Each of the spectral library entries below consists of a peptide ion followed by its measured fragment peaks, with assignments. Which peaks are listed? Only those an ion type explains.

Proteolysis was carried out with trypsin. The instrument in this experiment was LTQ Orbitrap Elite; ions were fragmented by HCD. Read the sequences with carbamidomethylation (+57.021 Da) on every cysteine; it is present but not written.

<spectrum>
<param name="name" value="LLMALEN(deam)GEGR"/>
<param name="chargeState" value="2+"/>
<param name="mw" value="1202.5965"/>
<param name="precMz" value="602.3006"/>
<Mz>157.13 175.09 175.12 185.13 199.18 203.08 227.17 232.14 316.17 358.21 401.26 418.20 429.25 533.23 662.27 775.36 846.40 977.43 1090.53</Mz>
<relInt>205 63 165 132 650 90 591 88 181 136 58 282 122 384 547 527 839 999 96</relInt>
<label>"AL-28 internal" "MA-28 internal" "y1" "AL internal" "a2" "MA internal" "b2" "y2" "LMA internal" "b3" "a4" "y4" "b4" "y5" "y6" "y7" "y8" "y9" "y10"</label>
</spectrum>
How sure: 99%

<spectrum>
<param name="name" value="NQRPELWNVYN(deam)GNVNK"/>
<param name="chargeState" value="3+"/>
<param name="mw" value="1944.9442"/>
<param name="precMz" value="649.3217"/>
<Mz>129.10 136.08 147.11 159.09 261.15 301.13 399.21 405.19 462.74 519.76 531.29 569.29 625.31 643.65 646.32 721.36 738.39 809.38 852.42 908.44 909.46 924.46 1022.48 1038.51 1109.57 1137.58</Mz>
<relInt>133 344 60 368 137 60 97 75 186 270 125 97 172 88 735 111 556 999 59 176 178 298 171 472 71 91</relInt>
<label>"y1-18" "Imm-Y" "y1" "Imm-W" "y2" "WN internal" "b3" "y7^2" "b7^2" "b8^2" "y5" "b9^2" "b5" "prec-17^3" "y6" "b6-17" "b6" "y7" "y14^2" "y8" "y8 M+1" "b7" "y9" "b8" "a9" "b9"</label>
</spectrum>
How sure: 98%

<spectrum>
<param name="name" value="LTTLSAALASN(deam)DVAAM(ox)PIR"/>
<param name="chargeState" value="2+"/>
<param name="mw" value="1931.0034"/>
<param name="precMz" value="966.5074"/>
<Mz>175.12 187.14 298.18 385.25 389.18 603.33 640.37 658.37 674.37 888.46 1027.52 1090.52 1097.55 1161.55 1274.64 1281.67 1416.70 1503.73</Mz>
<relInt>421 178 306 330 918 231 200 280 225 204 270 870 987 999 753 485 390 326</relInt>
<label>"y1" "a2" "b3-18" "y3" "VAAM(ox) internal" "y5" "b7-18" "b7" "y6" "y8" "b11-17" "y10" "y11-64" "y11" "y12" "y13-64" "y14" "y15"</label>
</spectrum>
How sure: 98%